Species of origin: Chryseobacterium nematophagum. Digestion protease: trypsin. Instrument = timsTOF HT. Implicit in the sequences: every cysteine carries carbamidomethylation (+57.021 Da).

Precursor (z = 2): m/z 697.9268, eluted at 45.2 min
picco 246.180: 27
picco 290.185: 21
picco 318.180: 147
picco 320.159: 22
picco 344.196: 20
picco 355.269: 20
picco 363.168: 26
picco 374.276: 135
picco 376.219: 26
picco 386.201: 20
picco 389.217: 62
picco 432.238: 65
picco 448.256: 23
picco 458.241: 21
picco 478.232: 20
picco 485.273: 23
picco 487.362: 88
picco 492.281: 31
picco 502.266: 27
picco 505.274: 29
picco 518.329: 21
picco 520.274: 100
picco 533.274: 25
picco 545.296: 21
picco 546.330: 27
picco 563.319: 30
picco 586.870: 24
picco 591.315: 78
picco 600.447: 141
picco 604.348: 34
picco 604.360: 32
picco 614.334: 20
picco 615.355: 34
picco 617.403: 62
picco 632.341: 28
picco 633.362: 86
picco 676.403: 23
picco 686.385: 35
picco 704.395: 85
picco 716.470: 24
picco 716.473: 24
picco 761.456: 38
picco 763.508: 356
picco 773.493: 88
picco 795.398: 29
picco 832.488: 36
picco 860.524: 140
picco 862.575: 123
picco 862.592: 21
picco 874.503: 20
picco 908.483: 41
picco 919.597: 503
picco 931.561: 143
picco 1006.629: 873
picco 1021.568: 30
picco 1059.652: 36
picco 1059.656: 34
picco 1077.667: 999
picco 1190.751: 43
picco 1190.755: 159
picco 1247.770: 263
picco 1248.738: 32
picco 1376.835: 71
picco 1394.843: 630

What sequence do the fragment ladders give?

The neutral mass of the precursor (m/z 697.9268, 2+) is 1393.839 Da.

We read the y series from the C-terminus, starting from water plus a proton (19.018):
y2 246.180: +227.162 = a gap (could be K + V, in either order)
y3 374.276: +128.096 = K
y4 487.362: +113.086 = L/I
y5 600.447: +113.085 = L/I
y6 763.508: +163.061 = Y
y7 862.575: +99.067 = V
y8 919.597: +57.022 = G
y9 1006.629: +87.032 = S
y10 1077.667: +71.038 = A
y11 1190.751: +113.084 = L/I
y12 1247.770: +57.019 = G
Going from the last y ion to the whole peptide (MH+): 147.08 = F

Series: b; read from: N-terminus; start: a proton (1.007):
b(n) 318.180: +317.173 = a gap, not read here
b(n) 389.217: +71.037 = A
b(n) 533.274: +144.057 = a gap (could be G + S, in either order)
b(n) 632.341: +99.067 = V
b(n) 795.398: +163.057 = Y
b(n) 908.483: +113.085 = L/I
b(n) 1021.568: +113.085 = L/I
b(n) 1248.738: +227.170 = a gap (could be K + V, in either order)
Interval from the last b ion to the full peptide (MH+ less H2O): 128.10 = K

The complement of y 246.180 lies 99.06 from b 1248.738: V

The peptide that matches is FGIASGVYLLKVK, with a calculated mass of 1393.833 Da. The steps do not tell L from I, so the letters chosen there are not shown by the ladders.

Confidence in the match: 0.99
Assignments:
y2	246.18
a3	290.19
b3	318.18
GVY internal	320.16
LLK internal	355.27
y3	374.28
b4	389.22
b5-H2O	458.24
y4	487.36
a6	505.27
YLLK internal	518.33
b6	533.27
y11-H2O(2+)	586.87
y5	600.45
a7	604.35
b7-H2O	614.33
b7	632.34
y6	763.51
b8	795.40
y7	862.58
b9	908.48
y8	919.60
y9	1006.63
b10	1021.57
y10-H2O	1059.66
y10	1077.67
y11	1190.75
y12	1247.77
b12	1248.74
prec	1394.84